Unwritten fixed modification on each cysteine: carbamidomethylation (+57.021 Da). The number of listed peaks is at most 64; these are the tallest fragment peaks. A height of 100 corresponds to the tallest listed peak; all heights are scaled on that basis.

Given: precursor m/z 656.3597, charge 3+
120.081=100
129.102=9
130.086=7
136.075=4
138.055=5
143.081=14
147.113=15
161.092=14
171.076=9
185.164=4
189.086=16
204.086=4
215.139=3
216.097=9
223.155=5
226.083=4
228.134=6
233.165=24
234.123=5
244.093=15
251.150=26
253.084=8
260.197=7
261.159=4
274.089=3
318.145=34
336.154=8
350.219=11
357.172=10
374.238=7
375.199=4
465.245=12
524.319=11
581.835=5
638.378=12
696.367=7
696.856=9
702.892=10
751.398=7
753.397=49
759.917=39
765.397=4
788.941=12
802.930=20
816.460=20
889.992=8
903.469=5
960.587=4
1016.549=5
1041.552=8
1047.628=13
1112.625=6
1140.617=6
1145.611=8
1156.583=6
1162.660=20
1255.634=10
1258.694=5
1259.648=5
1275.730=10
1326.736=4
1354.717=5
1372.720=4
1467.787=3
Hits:
1. STFINELDSGFRLLNLK (prob. 99%)
Modifications: none
Elemental formula: C89H143N23O27
Theoretical neutral mass: 1966.0524 Da
Precursor error: +2.5 ppm
Bond coverage: 11 of 16
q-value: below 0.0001
Species: Homo sapiens
Observed mass: 1966.057 Da
Termini: one end was not made by the enzyme
Matched peaks:
  147.113 y(1)
  260.197 y(2)
  374.238 y(3)
  960.587 y(8)
  1047.628 y(9)
  524.319 y(9)++
  1162.660 y(10)
  581.835 y(10)++
  1275.730 y(11)
  638.378 y(11)++
  702.892 y(12)++
  759.917 y(13)++
  816.460 y(14)++
  889.992 y(15)++
  189.086 b(2)
  336.154 b(3)
  129.102 y(1)-H2O
  130.086 y(1)-NH3
  1258.694 y(11)-NH3
  751.398 y(13)-NH3++
  171.076 b(2)-H2O
  318.145 b(3)-H2O
  161.092 a(2)
  216.097 internal-NE-CO
  226.083 internal-NE-H2O
  228.134 internal-IN
  233.165 internal-FI-CO
  244.093 internal-NE
  261.159 internal-FI
  375.199 internal-FIN
  120.081 imm. F

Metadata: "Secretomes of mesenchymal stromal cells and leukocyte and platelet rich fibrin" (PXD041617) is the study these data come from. Organism of origin: Homo sapiens. Sample details: material: L-PRF conditioned medium; extract: conditioned medium, 3 kDa ultrafiltration. The peptides come from proteins digested with trypsin. Setup: LTQ Orbitrap Elite, HCD.